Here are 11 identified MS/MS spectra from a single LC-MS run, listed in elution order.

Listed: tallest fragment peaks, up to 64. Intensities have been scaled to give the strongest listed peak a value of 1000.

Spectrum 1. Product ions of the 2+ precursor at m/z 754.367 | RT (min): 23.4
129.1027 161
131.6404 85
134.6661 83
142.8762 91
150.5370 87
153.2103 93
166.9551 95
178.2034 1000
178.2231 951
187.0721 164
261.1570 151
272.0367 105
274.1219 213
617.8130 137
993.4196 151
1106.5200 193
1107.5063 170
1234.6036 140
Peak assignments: {"261.1570": "y2 +NK", "993.4196": "y8", "1106.5200": "y9 +I", "1234.6036": "y10 +K", "617.8130": "y10++", "274.1219": "b2 +LC[Carbamidomethyl]", "129.1027": "y1-H2O"}
Candidate: LC[Carbamidomethyl]KIEEADC[Carbamidomethyl]KNK
Confidence in the match: very likely
Neutral mass: 1506.719 Da
Residues whose order the peaks leave open: L1-C2, E5-K10, N11-K12

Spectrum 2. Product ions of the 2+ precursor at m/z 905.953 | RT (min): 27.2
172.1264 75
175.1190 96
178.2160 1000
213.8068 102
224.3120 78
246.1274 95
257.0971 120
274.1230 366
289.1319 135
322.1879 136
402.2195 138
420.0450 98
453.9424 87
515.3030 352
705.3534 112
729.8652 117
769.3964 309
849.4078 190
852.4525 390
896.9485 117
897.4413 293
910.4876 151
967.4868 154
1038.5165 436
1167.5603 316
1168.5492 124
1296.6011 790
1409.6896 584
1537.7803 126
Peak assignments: {"175.1190": "y1 +R", "1296.6011": "y11", "1409.6896": "y12 +L", "705.3534": "y12++", "1537.7803": "y13 +K", "769.3964": "y13++", "274.1230": "b2 +C[Carbamidomethyl]L", "402.2195": "b3 +K", "515.3030": "b4 +L", "246.1274": "a2", "896.9485": "precursor-H2O++", "897.4413": "precursor-NH3++"}
Candidate: C[Carbamidomethyl]LKLKSPYNVC[Carbamidomethyl]SGER
Confidence in the match: very likely
Neutral mass: 1809.891 Da
Residues whose order the peaks leave open: C1-L2, K5-E14

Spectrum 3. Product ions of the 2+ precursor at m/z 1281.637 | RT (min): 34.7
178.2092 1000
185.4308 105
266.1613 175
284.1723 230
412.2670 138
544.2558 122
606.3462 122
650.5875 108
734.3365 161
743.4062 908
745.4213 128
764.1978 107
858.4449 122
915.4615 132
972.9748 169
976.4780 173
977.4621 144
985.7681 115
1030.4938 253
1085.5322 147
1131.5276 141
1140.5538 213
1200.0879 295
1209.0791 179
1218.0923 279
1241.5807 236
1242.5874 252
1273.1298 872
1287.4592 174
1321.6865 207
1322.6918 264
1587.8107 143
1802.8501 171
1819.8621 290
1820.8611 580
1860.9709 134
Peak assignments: {"284.1723": "y2 +HK", "412.2670": "y3 +K", "606.3462": "y5 +GH", "743.4062": "y6 +H", "1321.6865": "y12", "734.3365": "b6", "1241.5807": "b10", "1819.8621": "b16", "266.1613": "y2-H2O", "1802.8501": "b16-NH3", "1273.1298": "precursor-NH3++", "1242.5874": "b10 M+1", "1322.6918": "y12 M+1", "1820.8611": "b16 M+1"}
Candidate: FKLDDDLEHQGGHVLDHGHKHK
Confidence in the match: very likely
Taxon: Macaca mulatta
Neutral mass: 2561.259 Da
Residues whose order the peaks leave open: F1-D6, L7-Q10, G11-D16, G18-H19, H21-K22

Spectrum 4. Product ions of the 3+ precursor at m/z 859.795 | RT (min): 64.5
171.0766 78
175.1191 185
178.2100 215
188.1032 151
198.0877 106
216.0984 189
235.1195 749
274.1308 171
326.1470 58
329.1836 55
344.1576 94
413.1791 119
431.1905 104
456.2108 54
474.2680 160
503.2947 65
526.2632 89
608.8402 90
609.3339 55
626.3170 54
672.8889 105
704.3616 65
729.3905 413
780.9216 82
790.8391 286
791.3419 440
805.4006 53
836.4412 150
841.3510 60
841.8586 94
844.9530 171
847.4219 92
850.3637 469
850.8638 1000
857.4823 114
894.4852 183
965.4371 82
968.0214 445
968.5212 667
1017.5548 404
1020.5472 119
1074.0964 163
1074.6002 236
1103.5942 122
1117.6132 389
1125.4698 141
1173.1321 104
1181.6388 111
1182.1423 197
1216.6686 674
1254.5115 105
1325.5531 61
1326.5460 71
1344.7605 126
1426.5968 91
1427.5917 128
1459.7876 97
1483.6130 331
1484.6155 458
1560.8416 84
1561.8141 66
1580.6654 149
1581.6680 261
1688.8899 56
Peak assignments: {"175.1191": "y1 +R", "503.2947": "y4 +QTV", "729.3905": "y6 +PE", "857.4823": "y7 +K", "1020.5472": "y8 +Y", "1216.6686": "y10 +PV", "608.8402": "y10++", "1344.7605": "y11 +K", "672.8889": "y11++", "1459.7876": "y12 +D", "1560.8416": "y13 +T", "780.9216": "y13++", "1688.8899": "y14 +Q", "844.9530": "y14++", "894.4852": "y15++ +V", "968.0214": "y16++ +F", "1074.0964": "y18++ +LV", "1117.6132": "y19++ +S", "1181.6388": "y20++ +Q", "216.0984": "b2 +NT", "344.1576": "b3 +Q", "431.1905": "b4 +S", "836.4412": "y14-NH3++", "1173.1321": "y20-NH3++", "198.0877": "b2-H2O", "326.1470": "b3-H2O", "413.1791": "b4-H2O", "526.2632": "b5-H2O", "626.3170": "b6-NH3", "188.1032": "a2", "329.1836": "int. QSL", "456.2108": "int. PEQT", "474.2680": "int. VFVQ", "968.5212": "y16++ M+1", "1074.6002": "y18++ M+1", "1182.1423": "y20++ M+1"}
Candidate: NTQSLVFVQTDKPVYKPEQTVR
Confidence in the match: near certain
Taxon: Macaca mulatta
Neutral mass: 2576.363 Da
Residues whose order the peaks leave open: N1-T2, L5-V6, P13-V14, P17-E18, Q19-V21

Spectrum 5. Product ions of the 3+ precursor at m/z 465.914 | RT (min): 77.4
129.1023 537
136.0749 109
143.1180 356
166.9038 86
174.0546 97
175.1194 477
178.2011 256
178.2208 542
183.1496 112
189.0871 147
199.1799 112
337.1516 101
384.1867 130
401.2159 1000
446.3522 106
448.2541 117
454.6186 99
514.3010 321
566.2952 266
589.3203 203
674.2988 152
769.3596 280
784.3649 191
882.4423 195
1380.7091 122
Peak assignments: {"175.1194": "y1 +R", "401.2159": "y3 +PE", "514.3010": "y4 +L", "769.3596": "b7", "882.4423": "b8 +L", "384.1867": "b4-H2O", "189.0871": "a2", "136.0749": "Y immonium"}
Candidate: DTGKYGFLLPER
Confidence in the match: very likely
Neutral mass: 1394.720 Da
Residues whose order the peaks leave open: D1-F7, P10-E11

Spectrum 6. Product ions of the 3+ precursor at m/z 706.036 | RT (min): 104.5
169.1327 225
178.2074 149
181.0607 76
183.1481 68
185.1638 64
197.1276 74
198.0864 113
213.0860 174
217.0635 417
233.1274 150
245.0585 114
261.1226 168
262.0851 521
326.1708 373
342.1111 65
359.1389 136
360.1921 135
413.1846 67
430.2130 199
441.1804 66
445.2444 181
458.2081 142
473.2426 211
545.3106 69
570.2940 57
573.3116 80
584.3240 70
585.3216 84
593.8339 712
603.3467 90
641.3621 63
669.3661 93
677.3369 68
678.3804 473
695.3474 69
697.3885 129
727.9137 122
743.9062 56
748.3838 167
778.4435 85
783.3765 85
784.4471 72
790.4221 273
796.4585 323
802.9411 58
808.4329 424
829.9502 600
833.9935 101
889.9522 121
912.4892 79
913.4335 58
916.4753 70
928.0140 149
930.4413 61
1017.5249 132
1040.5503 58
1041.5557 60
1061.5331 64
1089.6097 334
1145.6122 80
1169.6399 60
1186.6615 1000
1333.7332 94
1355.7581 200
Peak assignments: {"603.3467": "y5", "1089.6097": "y9", "545.3106": "y9++", "1186.6615": "y10 +P", "593.8339": "y10++", "1333.7332": "y11 +F", "829.9502": "y14++ +PDL", "928.0140": "y16++ +PV", "262.0851": "b2 +M[Oxidation]N", "359.1389": "b3 +P", "458.2081": "b4 +V", "783.3765": "b7 +PDL", "930.4413": "b8 +F", "1169.6399": "y10-NH3", "585.3216": "y10-NH3++", "198.0864": "b2-CH4SO", "245.0585": "b2-NH3", "342.1111": "b3-NH3", "441.1804": "b4-NH3", "430.2130": "a4", "169.1327": "int. PV-CO", "197.1276": "int. PV", "213.0860": "int. PD", "326.1708": "int. PDL", "473.2426": "int. PDLF", "570.2940": "int. PDLFP", "584.3240": "int. PPNFK", "669.3661": "int. PVPDLF"}
Candidate: M[Oxidation]NPVPDLFPPNFKSQLQK
Confidence in the match: very likely
Neutral mass: 2115.086 Da
Residues whose order the peaks leave open: M1-N2, P5-L7, P10-K13, S14-K18
Another precursor seems to contribute: HQQTVTIPPKSSLSVPYVIVPLKTGQQEVEVK/5 at m/z 706.80, with b6 695.3474, b7 808.4329, y8 916.4753, y9 1017.5249, y10 1145.6122, y12 1355.7581

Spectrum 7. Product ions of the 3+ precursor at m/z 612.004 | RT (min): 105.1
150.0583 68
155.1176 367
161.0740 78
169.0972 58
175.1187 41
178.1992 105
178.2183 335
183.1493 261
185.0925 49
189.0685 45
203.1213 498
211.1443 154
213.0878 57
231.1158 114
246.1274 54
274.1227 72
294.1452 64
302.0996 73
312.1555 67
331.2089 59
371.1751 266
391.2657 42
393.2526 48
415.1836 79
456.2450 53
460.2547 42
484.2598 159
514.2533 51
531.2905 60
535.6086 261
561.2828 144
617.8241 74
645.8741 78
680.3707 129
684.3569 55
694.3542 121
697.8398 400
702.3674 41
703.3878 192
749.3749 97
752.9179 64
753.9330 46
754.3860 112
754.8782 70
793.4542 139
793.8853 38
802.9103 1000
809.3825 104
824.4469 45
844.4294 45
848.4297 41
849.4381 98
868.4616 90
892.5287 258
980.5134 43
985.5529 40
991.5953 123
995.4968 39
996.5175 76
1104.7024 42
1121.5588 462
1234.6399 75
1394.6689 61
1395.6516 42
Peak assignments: {"175.1187": "y1 +R", "680.3707": "y5", "793.4542": "y6 +L", "892.5287": "y7 +V", "991.5953": "y8 +V", "645.8741": "y11++ +GEL", "703.3878": "y12++ +D", "752.9179": "y13++ +V", "213.0878": "b2-H2O", "312.1555": "b3-H2O"}
Candidate: ETVVDGELVVLYDVKR
Confidence in the match: very likely
Neutral mass: 1832.990 Da
Residues whose order the peaks leave open: E1-V3, G6-L8, Y12-K15
Another precursor seems to contribute: VMPIC[Carbamidomethyl]LPSKDYAEVGR/3 at m/z 612.31, with b2 231.1158, y3 331.2089, y4 460.2547, y5 531.2905, y6 694.3542, y7 809.3825, y10 1121.5588, y11 1234.6399, y12 1394.6689

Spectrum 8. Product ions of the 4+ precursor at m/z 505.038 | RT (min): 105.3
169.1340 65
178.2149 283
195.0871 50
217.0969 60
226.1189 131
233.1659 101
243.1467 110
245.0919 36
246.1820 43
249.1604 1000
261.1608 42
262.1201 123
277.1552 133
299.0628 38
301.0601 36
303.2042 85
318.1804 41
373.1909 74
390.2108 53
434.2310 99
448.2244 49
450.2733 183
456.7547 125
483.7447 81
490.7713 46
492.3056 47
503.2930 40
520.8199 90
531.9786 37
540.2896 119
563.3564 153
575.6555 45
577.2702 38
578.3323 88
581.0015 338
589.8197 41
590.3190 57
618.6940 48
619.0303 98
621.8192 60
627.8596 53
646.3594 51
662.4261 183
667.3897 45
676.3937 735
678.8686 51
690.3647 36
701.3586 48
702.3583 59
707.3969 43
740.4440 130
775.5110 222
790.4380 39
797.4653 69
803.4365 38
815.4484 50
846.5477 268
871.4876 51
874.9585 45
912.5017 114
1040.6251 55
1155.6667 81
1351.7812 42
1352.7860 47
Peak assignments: {"246.1820": "y2 +VK", "303.2042": "y3 +G", "450.2733": "y4 +F", "563.3564": "y5 +I", "662.4261": "y6 +V", "775.5110": "y7 +L", "846.5477": "y8 +A", "492.3056": "y9++ +H", "1040.6251": "y10 +G", "520.8199": "y10++", "1155.6667": "y11 +D", "578.3323": "y11++", "627.8596": "y12++ +V", "1351.7812": "y13 +P", "676.3937": "y13++", "740.4440": "y14++ +K", "797.4653": "y15++ +N", "531.9786": "y15+++", "581.0015": "y16+++ +F", "618.6940": "y17+++ +I", "277.1552": "b2 +YI", "621.8192": "b11++", "667.3897": "y13-H2O++", "249.1604": "a2", "195.0871": "int. GH", "233.1659": "int. IF-CO", "243.1467": "int. NK", "261.1608": "int. IF", "262.1201": "int. FN", "318.1804": "int. IFG", "619.0303": "y17+++ M+1", "1352.7860": "y13 M+1"}
Candidate: YIFNKPVDGHALVIFGVK
Confidence in the match: near certain
Taxon: Macaca mulatta
Neutral mass: 2016.123 Da
Residues whose order the peaks leave open: V17-K18

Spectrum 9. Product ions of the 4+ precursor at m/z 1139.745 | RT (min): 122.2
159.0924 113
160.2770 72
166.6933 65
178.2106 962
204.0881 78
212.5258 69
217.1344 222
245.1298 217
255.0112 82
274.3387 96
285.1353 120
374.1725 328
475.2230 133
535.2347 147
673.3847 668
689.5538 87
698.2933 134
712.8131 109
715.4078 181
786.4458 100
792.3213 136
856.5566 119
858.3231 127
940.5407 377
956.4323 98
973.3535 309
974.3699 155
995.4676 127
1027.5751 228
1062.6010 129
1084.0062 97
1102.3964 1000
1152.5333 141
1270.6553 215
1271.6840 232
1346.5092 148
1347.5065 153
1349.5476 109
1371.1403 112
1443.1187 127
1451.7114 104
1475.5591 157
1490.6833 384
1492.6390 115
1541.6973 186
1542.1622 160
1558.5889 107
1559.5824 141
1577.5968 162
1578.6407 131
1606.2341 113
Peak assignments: {"673.3847": "y5", "940.5407": "y8 +PAV", "1027.5751": "y9 +S", "1490.6833": "y25++", "285.1353": "b2 +HF", "535.2347": "b4 +SY", "698.2933": "b5 +Y", "858.3231": "b6 +C[Carbamidomethyl]", "973.3535": "b7 +D", "1102.3964": "b8 +E", "1346.5092": "b10 +PF", "1475.5591": "b11 +E", "1558.5889": "b12-H2O", "217.1344": "int. PF-CO", "245.1298": "int. PF", "374.1725": "int. EPF", "475.2230": "int. PFET", "159.0924": "W immonium", "1347.5065": "b10 M+1", "1559.5824": "b12-H2O M+1"}
Candidate: HFSYYC[Carbamidomethyl]DEPFETPSGSYWDYIHC[Carbamidomethyl]TQDGWSPAVPC[Carbamidomethyl]LRK
Confidence in the match: very likely
Taxon: Macaca mulatta
Neutral mass: 4554.951 Da
Residues whose order the peaks leave open: H1-F2, S3-Y4, P9-F10, P13-W28, P30-V32, P33-K37

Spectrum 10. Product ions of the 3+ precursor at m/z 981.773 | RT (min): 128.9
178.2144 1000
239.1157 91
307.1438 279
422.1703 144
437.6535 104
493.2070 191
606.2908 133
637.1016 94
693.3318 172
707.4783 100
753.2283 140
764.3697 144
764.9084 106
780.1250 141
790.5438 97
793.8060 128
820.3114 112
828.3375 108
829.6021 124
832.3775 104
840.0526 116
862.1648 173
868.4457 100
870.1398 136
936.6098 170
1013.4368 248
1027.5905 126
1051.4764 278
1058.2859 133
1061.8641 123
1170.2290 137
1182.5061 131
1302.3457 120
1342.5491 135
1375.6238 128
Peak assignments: {"307.1438": "y2 +C[Carbamidomethyl]K", "422.1703": "y3 +D", "493.2070": "y4 +A", "606.2908": "y5 +L", "693.3318": "y6 +S", "764.3697": "y7 +A", "1051.4764": "y10 +GTE", "1182.5061": "y11 +M", "1342.5491": "y12 +C[Carbamidomethyl]", "868.4457": "b10-H2O"}
Candidate: AAFGQGSGPIMLDEVQC[Carbamidomethyl]MGTEASLADC[Carbamidomethyl]K
Confidence in the match: very likely
Neutral mass: 2942.297 Da
Residues whose order the peaks leave open: A1-Q16, G19-E21, C27-K28

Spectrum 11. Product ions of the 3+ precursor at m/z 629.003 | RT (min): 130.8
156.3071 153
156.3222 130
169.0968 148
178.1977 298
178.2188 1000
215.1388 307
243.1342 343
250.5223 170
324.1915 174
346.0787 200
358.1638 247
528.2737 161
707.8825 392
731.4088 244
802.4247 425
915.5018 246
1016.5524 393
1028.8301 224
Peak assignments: {"802.4247": "y7", "915.5018": "y8 +L", "1016.5524": "y9 +T", "707.8825": "y13++", "243.1342": "b2 +IE", "358.1638": "b3 +D", "215.1388": "a2", "169.0968": "int. PA"}
Candidate: IEDLPAMVTLGNSFLHK
Confidence in the match: very likely
Taxon: Macaca mulatta
Neutral mass: 1883.987 Da
Residues whose order the peaks leave open: I1-E2, P5-V8, G11-K17

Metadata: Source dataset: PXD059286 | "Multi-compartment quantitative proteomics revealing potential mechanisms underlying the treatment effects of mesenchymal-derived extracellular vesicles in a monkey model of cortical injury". The sample derives from Macaca mulatta. High Select depletion of abundant plasma proteins, detergent-cocktail extraction, precipitation and on-pellet trypsin digestion (SEPOD); nano-LC on 65 cm CSH C18 column, 180 min gradient, Orbitrap Fusion Lumos DDA, 240k MS1, HCD MS2 in Orbitrap. Sample conditions: material: depleted plasma; health: cortical injury of primary motor cortex; time: 14 days after injury (before second infusion). Protein cleavage by trypsin. Run on Orbitrap Fusion Lumos, fragmented with HCD.